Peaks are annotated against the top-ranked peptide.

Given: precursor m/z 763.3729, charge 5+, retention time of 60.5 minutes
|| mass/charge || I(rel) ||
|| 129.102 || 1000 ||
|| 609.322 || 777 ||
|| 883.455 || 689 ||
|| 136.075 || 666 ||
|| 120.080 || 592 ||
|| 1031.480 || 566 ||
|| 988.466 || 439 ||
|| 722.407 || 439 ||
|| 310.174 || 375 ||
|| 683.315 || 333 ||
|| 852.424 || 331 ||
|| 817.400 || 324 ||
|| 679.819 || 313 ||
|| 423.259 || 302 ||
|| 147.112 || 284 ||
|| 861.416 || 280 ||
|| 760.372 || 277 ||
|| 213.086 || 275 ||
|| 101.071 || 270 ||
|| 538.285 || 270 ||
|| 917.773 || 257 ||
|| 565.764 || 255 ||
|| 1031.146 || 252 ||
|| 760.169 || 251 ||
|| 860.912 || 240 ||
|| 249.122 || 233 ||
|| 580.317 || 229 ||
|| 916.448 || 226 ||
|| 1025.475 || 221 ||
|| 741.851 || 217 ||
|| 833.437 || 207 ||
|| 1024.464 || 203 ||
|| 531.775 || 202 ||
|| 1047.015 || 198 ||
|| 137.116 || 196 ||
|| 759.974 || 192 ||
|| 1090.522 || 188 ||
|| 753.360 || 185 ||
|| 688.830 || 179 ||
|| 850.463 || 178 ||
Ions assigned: y1 +K 147.11 | y2 +Y 310.17 | y3 +L 423.26 | y4 +D 538.29 | y5 +A 609.32 | y6 +L 722.41 | y7 +Q 850.46 | y9++ +PD 531.78 | y15++ 883.46 | y18++ +PDD 1047.02 | y19++ +S 1090.52 | b7 852.42 | b9++ +YD 565.76 | b11++ +LD 679.82 | b12++ +F 753.36 | b13++ +K 817.40 | b14++ +S 860.91 | b17++ +PDD 1024.46 | b17+++ 683.32 | b23+++ 917.77 | b25+++ +PD 988.47 | b26+++ +Q 1031.15 | y1-H2O 129.10 | y7-NH3 833.44 | a2 249.12 | parent-NH3^5 759.97 | PD internal 213.09 | imm Q 101.07 | imm F 120.08 | imm Y 136.08 | parent-NH3^5 isotope 760.17 | parent-NH3^5 2nd isotope 760.37 | b14++ isotope 861.42 | b26+++ isotope 1031.48
Best hit: EFFRSGKYDLDFKSPDDPSRYISPDQLADLYK
Probability: 90%
Modified residues: none
Explained intensity: 90%
From protein: Alpha-enolase (ENO1, P06733)
Location: 250-281
Taxon: Homo sapiens
Neutral mass: 3811.828 Da

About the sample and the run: The sample under study is from Homo sapiens. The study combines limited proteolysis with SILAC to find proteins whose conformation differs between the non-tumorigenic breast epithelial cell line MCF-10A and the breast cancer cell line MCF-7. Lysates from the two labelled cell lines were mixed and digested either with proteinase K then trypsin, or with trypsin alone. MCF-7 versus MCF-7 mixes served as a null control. Note that fragmentation was by HCD.